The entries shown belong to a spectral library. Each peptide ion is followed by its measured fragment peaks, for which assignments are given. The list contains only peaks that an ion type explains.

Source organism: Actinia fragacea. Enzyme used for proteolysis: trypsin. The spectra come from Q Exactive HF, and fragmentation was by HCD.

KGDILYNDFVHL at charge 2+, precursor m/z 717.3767
110.072; 986 "immonium H"
120.081; 316 "immonium F"
136.076; 93 "immonium Y"
169.097; 66 "b2-NH3"
186.124; 55 "b2"
237.135; 64 "internal VH"
251.151; 154 "y2-H2O"
269.161; 999 "y2"
283.141; 43 "b3-H2O"
284.124; 59 "b3-NH3"
301.151; 181 "b3"
368.229; 110 "y3"
377.145; 40 "internal NDF"
386.240; 137 "a4"
396.225; 38 "b4-H2O"
414.236; 109 "b4"
499.324; 104 "a5"
515.297; 94 "y4"
527.319; 125 "b5"
651.829; 70 "b11++"
690.381; 73 "b6"
708.862; 40 "precursor-NH3++"
744.369; 80 "y6"
889.422; 37 "y7-H2O"
907.431; 186 "y7"
919.450; 202 "b8"
1002.504; 40 "y8-H2O"
1020.518; 134 "y8"
1066.520; 187 "b9"
1133.602; 52 "y9"
1137.595; 95 "a10"
1148.570; 57 "b10-NH3"
1165.588; 442 "b10"
1305.646; 96 "y11"
Reliability: very strong

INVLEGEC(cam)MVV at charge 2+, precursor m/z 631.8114
102.055; 306 "immonium E"
104.053; 999 "immonium M"
118.087; 326 "y1"
133.043; 693 "immonium C(cam)"
217.155; 202 "y2"
228.135; 666 "b2"
327.203; 721 "b3"
347.103; 252 "internal GEC(cam)"
391.146; 155 "internal C(cam)MV"
440.287; 110 "b4"
456.247; 159 "internal NVLE"
569.330; 197 "b5"
755.391; 255 "b7"
915.428; 384 "b8"
Reliability: very strong

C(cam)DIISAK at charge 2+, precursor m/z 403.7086
129.103; 642 "y1-H2O"
130.087; 344 "y1-NH3"
131.082; 45 "internal SA-CO"
133.043; 595 "a1"
147.113; 700 "y1"
159.077; 44 "internal SA"
199.181; 70 "internal II-CO"
200.140; 88 "y2-H2O"
201.124; 173 "y2-NH3"
218.150; 355 "y2"
227.176; 64 "internal II"
229.119; 140 "internal DI"
248.070; 103 "a2"
258.055; 61 "b2-H2O"
276.065; 601 "b2"
287.172; 53 "y3-H2O"
305.182; 999 "y3"
314.209; 54 "internal IIS"
342.203; 52 "internal DII"
361.155; 127 "a3"
371.139; 61 "b3-H2O"
389.149; 301 "b3"
394.702; 97 "precursor-H2O++"
400.256; 61 "y4-H2O"
418.266; 654 "y4"
531.351; 409 "y5"
646.377; 410 "y6"
Reliability: very strong

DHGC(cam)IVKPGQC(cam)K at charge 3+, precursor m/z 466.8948
101.072; 71 "immonium Q"
110.072; 148 "immonium H"
129.103; 999 "y1-H2O"
130.087; 68 "y1-NH3"
133.043; 42 "immonium C(cam)"
147.113; 83 "y1"
218.060; 79 "internal GC(cam)"
225.099; 88 "a2"
253.094; 248 "b2"
283.141; 85 "internal PGQ"
295.142; 197 "y5++"
307.144; 130 "y2"
310.115; 45 "b3"
331.144; 70 "internal GC(cam)I"
359.190; 34 "y6++"
418.175; 38 "y3-NH3"
428.549; 37 "y11+++"
442.151; 63 "a4"
443.172; 59 "internal PGQC(cam)"
452.135; 32 "b4-H2O"
470.146; 252 "b4"
492.223; 202 "y4"
555.234; 71 "a5"
565.221; 31 "b5-H2O"
572.248; 35 "y5-NH3"
573.792; 60 "y10++"
583.230; 215 "b5"
589.277; 622 "y5"
654.303; 32 "a6"
682.297; 124 "b6"
717.371; 95 "y6"
816.439; 41 "y7"
Reliability: very strong